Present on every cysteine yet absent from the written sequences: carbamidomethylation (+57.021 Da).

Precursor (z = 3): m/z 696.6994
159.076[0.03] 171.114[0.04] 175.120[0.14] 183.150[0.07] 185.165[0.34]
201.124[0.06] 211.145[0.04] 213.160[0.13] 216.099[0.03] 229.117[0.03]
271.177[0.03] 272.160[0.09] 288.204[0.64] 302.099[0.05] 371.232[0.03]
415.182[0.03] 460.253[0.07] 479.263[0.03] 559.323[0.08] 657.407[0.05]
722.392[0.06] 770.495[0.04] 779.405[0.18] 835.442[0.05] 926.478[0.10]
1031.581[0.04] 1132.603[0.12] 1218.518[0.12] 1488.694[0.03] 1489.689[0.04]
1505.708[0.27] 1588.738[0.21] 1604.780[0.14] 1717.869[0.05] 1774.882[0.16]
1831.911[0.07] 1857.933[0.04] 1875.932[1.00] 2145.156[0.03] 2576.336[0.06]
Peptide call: LVTGLVPLSEMFGYVGDLR with a sodium ion in place of a proton (+21.982 Da) (unlocalised)
Confidence: fairly high, 90%
Taxon: Streptomyces rimosus
Assignments:
ion	m/z
y1	175.12
y2	288.20
y4	460.25
y5	559.32
y6	722.39
y7	779.41
y8	926.48
y13	1505.71
y14	1604.78
y15	1717.87
y16	1774.88
y17	1875.93
b2	213.16
b4	371.23
b10	1031.58
y2-NH3	271.18
y13-NH3	1488.69
y17-H2O	1857.93
a2	185.17
internal TG	159.08
internal GL	171.11
internal PL-CO	183.15
internal VT	201.12
internal PL	211.15
internal DL	229.12
internal TGL	272.16
y13-NH3 13C	1489.69

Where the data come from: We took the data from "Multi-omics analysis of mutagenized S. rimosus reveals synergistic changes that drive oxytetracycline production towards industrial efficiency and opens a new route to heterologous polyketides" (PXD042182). Taxon: Streptomyces rimosus subsp. rimosus. Recorded for this sample: material: cells. For digestion, trypsin was used. MS/MS acquired on Q Exactive HF. Where isotope peaks gave a fragment's charge, it was converted to its singly charged m/z.